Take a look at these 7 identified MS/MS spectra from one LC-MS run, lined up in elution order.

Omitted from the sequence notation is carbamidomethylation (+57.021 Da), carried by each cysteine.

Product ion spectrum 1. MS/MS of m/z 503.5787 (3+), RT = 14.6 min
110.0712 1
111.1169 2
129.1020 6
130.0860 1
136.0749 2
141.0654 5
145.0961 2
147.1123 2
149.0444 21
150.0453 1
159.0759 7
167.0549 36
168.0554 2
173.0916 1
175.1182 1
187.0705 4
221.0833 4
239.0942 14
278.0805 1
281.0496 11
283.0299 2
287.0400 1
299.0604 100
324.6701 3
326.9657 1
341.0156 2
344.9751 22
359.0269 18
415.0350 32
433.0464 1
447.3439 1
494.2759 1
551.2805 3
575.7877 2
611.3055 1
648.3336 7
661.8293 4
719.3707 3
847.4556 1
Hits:
1) GETASSEKAPPSGYK: 90%
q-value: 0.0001
Ions assigned:
648.33 → y6
159.08 → a2
129.10 → y1-H2O
187.07 → b2
661.83 → y13^2+
324.67 → y6^2+
719.37 → y7
551.28 → y5
147.11 → y1
575.79 → y11^2+
136.07 → imm(Y)
130.09 → y1-NH3
611.31 → y12^2+
847.46 → y8

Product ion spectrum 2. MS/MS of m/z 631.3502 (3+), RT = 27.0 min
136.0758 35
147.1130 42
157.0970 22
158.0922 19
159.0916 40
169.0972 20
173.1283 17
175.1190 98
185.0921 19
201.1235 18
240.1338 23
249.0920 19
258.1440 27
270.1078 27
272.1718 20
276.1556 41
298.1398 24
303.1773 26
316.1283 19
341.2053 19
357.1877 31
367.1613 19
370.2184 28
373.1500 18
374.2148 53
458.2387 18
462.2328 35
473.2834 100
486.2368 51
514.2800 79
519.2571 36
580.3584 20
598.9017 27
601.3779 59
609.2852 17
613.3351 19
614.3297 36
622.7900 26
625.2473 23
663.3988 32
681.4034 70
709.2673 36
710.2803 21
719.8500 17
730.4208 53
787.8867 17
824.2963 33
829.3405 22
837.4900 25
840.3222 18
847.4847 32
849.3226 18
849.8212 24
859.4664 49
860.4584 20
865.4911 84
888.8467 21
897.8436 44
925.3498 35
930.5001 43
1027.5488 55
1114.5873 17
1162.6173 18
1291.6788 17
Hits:
1) VNRPLTPSPAEEKVAGAR: 99%
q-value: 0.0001
Ions assigned:
473.28 → y5
175.12 → y1
865.49 → b8
514.28 → y10^2+
681.40 → b6
601.38 → y6
1027.55 → y10
374.21 → y4
730.42 → y7
859.47 → y8
930.50 → y9
847.48 → b8-H2O
663.40 → b6-H2O
357.19 → y4-NH3
370.22 → b3
258.14 → int(EK)
303.18 → y3
837.49 → a8
298.14 → int(PAE)
240.13 → int(EK-H2O)
157.10 → int(PS-CO)
169.10 → int(PA)
580.36 → b5
341.21 → b6^2+
185.09 → int(PS)
158.09 → y1-NH3
1162.62 → b11
1114.59 → y11

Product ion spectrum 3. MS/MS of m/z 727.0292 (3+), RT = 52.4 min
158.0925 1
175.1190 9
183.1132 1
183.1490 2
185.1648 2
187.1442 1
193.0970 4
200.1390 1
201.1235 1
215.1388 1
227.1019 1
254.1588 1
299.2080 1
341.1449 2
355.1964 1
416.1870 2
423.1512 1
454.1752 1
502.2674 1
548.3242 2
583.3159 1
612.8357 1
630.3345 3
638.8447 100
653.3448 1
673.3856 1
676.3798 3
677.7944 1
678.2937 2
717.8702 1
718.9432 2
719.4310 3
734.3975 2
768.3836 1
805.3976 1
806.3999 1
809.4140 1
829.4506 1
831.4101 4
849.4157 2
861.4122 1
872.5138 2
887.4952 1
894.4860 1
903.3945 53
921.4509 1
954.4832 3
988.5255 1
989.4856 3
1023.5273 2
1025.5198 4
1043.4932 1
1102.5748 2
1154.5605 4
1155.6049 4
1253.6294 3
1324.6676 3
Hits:
1) SGRDFPQDPREQLYMAIR: 90%
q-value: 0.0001
Ions assigned:
638.84 → y10^2+
903.39 → b8
175.12 → y1
630.33 → y10-NH3^2+
1023.53 → y8
341.14 → int(PQD)
416.19 → b4
894.49 → y7
653.34 → y5
158.09 → y1-NH3
254.16 → int(PR)

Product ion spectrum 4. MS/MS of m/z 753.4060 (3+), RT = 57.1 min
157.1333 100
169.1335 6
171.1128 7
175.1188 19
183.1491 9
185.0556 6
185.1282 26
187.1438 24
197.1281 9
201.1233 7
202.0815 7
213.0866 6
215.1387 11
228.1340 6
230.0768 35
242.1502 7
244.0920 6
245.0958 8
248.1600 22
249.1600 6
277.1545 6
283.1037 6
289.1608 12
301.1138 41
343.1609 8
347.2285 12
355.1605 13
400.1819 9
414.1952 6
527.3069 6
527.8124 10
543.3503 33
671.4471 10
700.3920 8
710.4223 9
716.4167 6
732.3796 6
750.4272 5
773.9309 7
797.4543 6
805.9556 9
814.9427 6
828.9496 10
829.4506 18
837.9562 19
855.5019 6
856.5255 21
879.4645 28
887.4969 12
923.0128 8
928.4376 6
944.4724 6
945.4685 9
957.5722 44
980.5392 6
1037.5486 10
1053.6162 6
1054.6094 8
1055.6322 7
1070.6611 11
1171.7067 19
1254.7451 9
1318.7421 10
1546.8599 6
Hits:
1) AIDNAVQDLM(ox)TITGQKPVVTK: 99%
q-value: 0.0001
Ions assigned:
157.13 → a2
957.57 → y9
301.11 → int(DNA)
230.08 → int(DN)
543.35 → y5
185.13 → b2
248.16 → y2
856.53 → y8
1171.71 → y11
837.96 → y15^2+
829.45 → y15-NH3^2+
887.50 → y16^2+
347.23 → y3
215.14 → y4-NH3^2+
1070.66 → y10
1318.74 → y12
671.45 → y6
828.95 → y15-H2O^2+
1037.55 → y19^2+
805.96 → y15-CH4SO^2+
400.18 → int(DNAV)
197.13 → int(PV)
1254.75 → y12-CH4SO
923.01 → y17^2+
343.16 → int(IDN)
201.12 → int(VT)
773.93 → y14^2+
171.11 → int(AV)
202.08 → int(DN-CO)
414.20 → b4
169.13 → int(PV-CO)
716.42 → y13^2+
244.09 → int(QD)
228.13 → int(VQ)
1546.86 → y14

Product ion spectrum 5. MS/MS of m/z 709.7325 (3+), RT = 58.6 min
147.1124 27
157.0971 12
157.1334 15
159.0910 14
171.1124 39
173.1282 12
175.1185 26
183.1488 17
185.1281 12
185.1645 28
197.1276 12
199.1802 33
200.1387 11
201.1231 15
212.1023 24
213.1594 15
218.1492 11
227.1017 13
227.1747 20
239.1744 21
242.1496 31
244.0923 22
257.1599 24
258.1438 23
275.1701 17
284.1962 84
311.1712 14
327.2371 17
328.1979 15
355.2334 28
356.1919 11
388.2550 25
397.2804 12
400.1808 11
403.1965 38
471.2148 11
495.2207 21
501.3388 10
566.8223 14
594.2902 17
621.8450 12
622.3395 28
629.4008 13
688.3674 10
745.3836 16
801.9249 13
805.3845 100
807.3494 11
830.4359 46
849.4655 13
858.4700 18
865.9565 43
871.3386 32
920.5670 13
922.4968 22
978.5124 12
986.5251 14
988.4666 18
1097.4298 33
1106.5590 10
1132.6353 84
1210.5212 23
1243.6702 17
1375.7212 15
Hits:
1) GIILAGGGLDQPDYKQILQK: 99%
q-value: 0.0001
Ions assigned:
284.20 → b3
1132.64 → y9
830.44 → y15^2+
865.96 → y16^2+
171.11 → b2
199.18 → int(II-CO)
242.15 → int(QI)
622.34 → y10-NH3^2+
355.23 → int(QIL)
147.11 → y1
388.26 → y3
257.16 → y2-H2O
258.14 → y2-NH3
244.09 → int(DQ)
922.50 → y17^2+
227.17 → int(II)
275.17 → y2
1243.67 → y10-NH3
745.38 → int(PDYKQI)
157.13 → int(LA-CO)
1375.72 → y11
566.82 → y9^2+
629.40 → y5
801.92 → y14^2+
397.28 → b4
621.85 → y10-H2O^2+
185.13 → int(LA)
688.37 → y11^2+
501.34 → y4

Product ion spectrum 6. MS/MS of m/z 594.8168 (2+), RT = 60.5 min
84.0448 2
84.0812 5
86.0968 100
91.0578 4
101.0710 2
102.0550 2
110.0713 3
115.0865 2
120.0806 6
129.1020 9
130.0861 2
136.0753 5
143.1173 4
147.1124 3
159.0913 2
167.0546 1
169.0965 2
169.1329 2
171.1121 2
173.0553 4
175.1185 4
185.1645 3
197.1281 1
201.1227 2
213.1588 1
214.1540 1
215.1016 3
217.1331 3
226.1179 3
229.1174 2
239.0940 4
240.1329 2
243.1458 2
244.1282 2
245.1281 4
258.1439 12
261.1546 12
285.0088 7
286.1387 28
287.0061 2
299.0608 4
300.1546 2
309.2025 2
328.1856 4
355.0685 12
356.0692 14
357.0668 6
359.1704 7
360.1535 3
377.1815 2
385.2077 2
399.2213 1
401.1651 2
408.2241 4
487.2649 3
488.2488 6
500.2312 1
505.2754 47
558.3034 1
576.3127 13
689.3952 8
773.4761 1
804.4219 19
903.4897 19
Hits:
1) DGIVDLAPFNK: 99%
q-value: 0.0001
Ions assigned:
86.10 → imm(L/I)
505.28 → y4
286.14 → b3
903.49 → y8
804.42 → y7
576.31 → y5
261.15 → y2
258.14 → a3
129.10 → y1-H2O
689.40 → y6
359.17 → int(PFN)
488.25 → y4-NH3
120.08 → imm(F)
84.08 → imm(K-NH3)
245.13 → int(PF)
173.06 → b2
143.12 → int(GI-CO)
328.19 → int(IVD)
408.22 → y3
217.13 → int(PF-CO)
147.11 → y1
487.26 → y4-H2O
185.16 → int(IV-CO)
215.10 → int(VD)
385.21 → b4
201.12 → int(DL-CO)
244.13 → y2-NH3
169.10 → int(AP)
229.12 → int(DL)
171.11 → int(GI)
130.09 → y1-NH3
300.15 → int(DLA)
243.15 → y2-H2O
399.22 → int(VDLA)
213.16 → int(IV)
500.23 → b5

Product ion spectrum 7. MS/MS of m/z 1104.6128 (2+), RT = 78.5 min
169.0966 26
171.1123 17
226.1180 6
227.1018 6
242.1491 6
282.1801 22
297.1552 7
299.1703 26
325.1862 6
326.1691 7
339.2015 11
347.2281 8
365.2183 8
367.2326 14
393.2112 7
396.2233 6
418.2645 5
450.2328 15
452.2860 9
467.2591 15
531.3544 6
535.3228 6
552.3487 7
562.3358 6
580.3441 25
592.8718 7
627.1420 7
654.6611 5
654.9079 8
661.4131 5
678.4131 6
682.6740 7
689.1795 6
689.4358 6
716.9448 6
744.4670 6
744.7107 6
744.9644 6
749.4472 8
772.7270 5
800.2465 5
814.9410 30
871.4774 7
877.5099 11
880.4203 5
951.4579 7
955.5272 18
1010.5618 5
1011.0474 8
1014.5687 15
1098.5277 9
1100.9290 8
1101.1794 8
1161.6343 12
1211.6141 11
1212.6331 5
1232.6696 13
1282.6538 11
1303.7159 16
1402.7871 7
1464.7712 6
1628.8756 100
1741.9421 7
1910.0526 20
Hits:
1) GIQPALPEVAAFHQAFLASLK: 99%
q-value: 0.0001
Ions assigned:
1628.88 → y15
814.94 → y15^2+
299.17 → b3
169.10 → int(PA)
580.34 → b6
282.18 → int(PAL)
1910.05 → y18
955.53 → y18^2+
171.11 → b2
1303.72 → y12
450.23 → b5-NH3
1014.57 → y9
467.26 → b5
1232.67 → y11
1161.63 → y10
339.20 → int(IQP)
877.51 → y8
347.23 → y3
1011.05 → y19-NH3^2+
749.45 → y7
871.48 → y16^2+
297.16 → int(QPA)
1741.94 → y16
326.17 → int(PEV)
552.35 → a6
1402.79 → y13
227.10 → int(PE)
562.34 → b6-H2O
678.41 → y6
242.15 → int(IQ)
226.12 → int(QP)
396.22 → b4
418.26 → y4

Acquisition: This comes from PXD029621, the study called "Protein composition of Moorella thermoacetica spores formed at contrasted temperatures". Origin (species): Moorella thermoacetica ATCC 39073. Sample details: strain: ATCC 39073; material: spores; treatment: sporulation at 55 °C; medium: meat liver agar; extract: total spore protein extract. Enzymatic digestion was performed using trypsin. Precursors were fragmented using HCD; instrument: Exactive Plus.